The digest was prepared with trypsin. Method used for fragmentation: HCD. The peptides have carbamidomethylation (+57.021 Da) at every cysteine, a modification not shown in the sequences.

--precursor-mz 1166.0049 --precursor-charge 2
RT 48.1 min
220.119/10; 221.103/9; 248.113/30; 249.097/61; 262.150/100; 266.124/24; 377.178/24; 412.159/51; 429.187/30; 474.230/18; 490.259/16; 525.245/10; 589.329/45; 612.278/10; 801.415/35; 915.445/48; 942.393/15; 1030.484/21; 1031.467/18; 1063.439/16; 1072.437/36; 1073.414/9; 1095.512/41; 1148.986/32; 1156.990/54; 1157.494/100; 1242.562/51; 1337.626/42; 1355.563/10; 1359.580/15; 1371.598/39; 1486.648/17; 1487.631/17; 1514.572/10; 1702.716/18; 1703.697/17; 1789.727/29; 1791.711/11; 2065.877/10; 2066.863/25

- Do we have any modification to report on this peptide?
  No, there is none to report.

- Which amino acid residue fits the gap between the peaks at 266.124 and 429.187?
  Peak-to-peak difference 163.063; matches tyrosine (Y), residue mass 163.063.

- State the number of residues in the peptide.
  Residues: 20.

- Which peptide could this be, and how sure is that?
  QHYLSSEDEPDDNPDVLDSR, probability 99%

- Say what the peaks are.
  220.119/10 [none]; 221.103/9 [none]; 248.113/30 [b2-H2O]; 249.097/61 [b2-NH3]; 262.150/100 [y2]; 266.124/24 [b2]; 377.178/24 [y3]; 412.159/51 [b3-NH3]; 429.187/30 [b3]; 474.230/18 [none]; 490.259/16 [y4]; 525.245/10 [b4-NH3]; 589.329/45 [y5]; 612.278/10 [b5-NH3]; 801.415/35 [y7]; 915.445/48 [y8]; 942.393/15 [b8-H2O]; 1030.484/21 [y9]; 1031.467/18 [none]; 1063.439/16 [none]; 1072.437/36 [b9-NH3]; 1073.414/9 [none]; 1095.512/41 [none]; 1148.986/32 [none]; 1156.990/54 [precursor-H2O 2+]; 1157.494/100 [precursor-NH3 2+]; 1242.562/51 [y11]; 1337.626/42 [none]; 1355.563/10 [none]; 1359.580/15 [none]; 1371.598/39 [y12]; 1486.648/17 [y13]; 1487.631/17 [none]; 1514.572/10 [none]; 1702.716/18 [y15]; 1703.697/17 [none]; 1789.727/29 [y16]; 1791.711/11 [none]; 2065.877/10 [y18]; 2066.863/25 [none]

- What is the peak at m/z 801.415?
  m/z 801.415 is labelled y7, which refers to the last 7 residues (PDVLDSR), charge 1+.